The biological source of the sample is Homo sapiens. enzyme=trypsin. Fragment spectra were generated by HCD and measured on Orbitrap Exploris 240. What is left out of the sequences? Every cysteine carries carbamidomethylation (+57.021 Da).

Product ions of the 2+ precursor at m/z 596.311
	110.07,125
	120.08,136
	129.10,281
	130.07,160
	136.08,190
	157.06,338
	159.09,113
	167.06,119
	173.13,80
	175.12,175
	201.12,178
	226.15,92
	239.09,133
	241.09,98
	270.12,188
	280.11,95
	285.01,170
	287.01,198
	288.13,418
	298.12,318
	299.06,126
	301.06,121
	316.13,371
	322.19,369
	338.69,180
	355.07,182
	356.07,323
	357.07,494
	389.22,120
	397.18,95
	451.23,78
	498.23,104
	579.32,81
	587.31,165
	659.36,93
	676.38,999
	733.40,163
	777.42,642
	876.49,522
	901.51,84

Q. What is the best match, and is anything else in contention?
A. EWVTPKEFR
Match confidence: 99%

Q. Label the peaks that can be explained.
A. 175.12: y1 | 322.19: y2 | 451.23: y3 | 579.32: y4 | 676.38: y5 | 338.69: y5++ | 777.42: y6 | 389.22: y6++ | 876.49: y7 | 316.13: b2 | 298.12: b2-H2O | 397.18: b3-H2O | 498.23: b4-H2O | 288.13: a2 | 587.31: precursor-H2O++ | 173.13: int. VT-CO | 201.12: int. VT | 226.15: int. PK | 120.08: imm(F) | 159.09: imm(W)